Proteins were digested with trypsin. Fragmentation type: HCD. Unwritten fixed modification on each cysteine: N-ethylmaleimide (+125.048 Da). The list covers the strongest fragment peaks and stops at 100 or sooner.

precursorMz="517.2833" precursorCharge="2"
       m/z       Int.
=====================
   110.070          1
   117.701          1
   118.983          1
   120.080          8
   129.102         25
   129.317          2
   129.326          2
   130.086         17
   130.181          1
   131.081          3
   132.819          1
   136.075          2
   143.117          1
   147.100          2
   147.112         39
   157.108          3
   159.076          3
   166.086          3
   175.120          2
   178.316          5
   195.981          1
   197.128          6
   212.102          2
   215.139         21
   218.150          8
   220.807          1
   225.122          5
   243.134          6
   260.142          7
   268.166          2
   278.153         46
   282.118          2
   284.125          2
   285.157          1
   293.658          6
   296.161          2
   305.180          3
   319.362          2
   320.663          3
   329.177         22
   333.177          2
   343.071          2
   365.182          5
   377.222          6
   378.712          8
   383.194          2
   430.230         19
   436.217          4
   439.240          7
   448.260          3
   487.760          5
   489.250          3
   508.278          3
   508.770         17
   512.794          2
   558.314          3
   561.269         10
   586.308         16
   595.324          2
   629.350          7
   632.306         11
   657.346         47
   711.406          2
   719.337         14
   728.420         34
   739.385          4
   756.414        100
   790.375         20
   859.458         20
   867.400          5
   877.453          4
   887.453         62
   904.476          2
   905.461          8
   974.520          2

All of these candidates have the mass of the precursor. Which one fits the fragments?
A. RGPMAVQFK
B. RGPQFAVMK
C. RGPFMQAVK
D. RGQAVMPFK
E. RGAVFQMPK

Answer: B

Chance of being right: 99%
Marked peaks: 120.080 (imm(F)), 129.102 (y1-18), 130.086 (y1-17), 147.112 (y1), 260.142 (y2-18), 278.153 (y2), 293.658 (b5^2), 320.663 (b6-17^2), 329.177 (b6^2), 377.222 (y3), 378.712 (b7^2), 439.240 (b4), 448.260 (y4), 508.278 (precursor-18^2), 508.770 (precursor-17^2), 558.314 (a5), 586.308 (b5), 595.324 (y5), 629.350 (a6), 657.346 (b6), 728.420 (a7), 739.385 (b7-17), 756.414 (b7), 859.458 (a8), 877.453 (y8), 887.453 (b8)